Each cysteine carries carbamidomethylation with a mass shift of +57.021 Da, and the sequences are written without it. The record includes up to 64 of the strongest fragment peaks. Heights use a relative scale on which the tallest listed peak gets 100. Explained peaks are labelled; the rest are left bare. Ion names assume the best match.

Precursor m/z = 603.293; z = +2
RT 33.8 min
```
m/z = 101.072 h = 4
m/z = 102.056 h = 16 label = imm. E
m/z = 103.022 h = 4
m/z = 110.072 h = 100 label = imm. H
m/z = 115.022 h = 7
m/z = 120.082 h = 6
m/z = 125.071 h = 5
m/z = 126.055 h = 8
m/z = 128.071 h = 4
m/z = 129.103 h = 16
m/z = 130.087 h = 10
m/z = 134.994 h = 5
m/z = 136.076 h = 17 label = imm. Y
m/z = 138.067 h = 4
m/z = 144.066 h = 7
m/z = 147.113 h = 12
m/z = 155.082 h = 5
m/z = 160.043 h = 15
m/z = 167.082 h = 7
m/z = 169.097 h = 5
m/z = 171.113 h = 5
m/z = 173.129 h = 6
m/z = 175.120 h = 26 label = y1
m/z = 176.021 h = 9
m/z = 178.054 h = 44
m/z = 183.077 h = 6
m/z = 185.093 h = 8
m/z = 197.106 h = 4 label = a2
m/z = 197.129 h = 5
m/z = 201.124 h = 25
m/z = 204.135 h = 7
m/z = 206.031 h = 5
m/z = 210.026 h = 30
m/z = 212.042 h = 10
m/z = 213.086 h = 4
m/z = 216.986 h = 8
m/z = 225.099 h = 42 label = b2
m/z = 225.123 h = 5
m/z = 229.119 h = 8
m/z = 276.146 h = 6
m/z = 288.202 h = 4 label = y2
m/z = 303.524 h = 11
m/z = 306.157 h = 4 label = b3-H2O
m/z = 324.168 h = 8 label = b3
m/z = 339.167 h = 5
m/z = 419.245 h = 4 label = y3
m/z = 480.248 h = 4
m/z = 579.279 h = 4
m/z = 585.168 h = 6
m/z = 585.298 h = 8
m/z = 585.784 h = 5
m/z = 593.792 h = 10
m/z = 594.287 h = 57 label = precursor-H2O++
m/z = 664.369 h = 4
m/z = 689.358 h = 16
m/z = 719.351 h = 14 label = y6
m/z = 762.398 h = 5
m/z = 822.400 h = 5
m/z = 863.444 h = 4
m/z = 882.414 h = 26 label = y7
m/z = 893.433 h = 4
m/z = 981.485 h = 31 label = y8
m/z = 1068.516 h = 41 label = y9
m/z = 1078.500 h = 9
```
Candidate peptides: {"HSVYGNEMIR": 0.99}
Mods: none | Molecular formula: C51H80N16O16S | Intensity explained: 49% | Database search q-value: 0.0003

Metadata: The sample derives from Cohnella sp. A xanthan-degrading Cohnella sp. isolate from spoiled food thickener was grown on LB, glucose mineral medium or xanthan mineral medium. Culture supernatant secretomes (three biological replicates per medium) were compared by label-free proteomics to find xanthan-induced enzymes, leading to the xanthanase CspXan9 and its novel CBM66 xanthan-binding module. The peptides result from digestion with trypsin. Spectra were acquired by HCD fragmentation; the instrument was Q Exactive HF.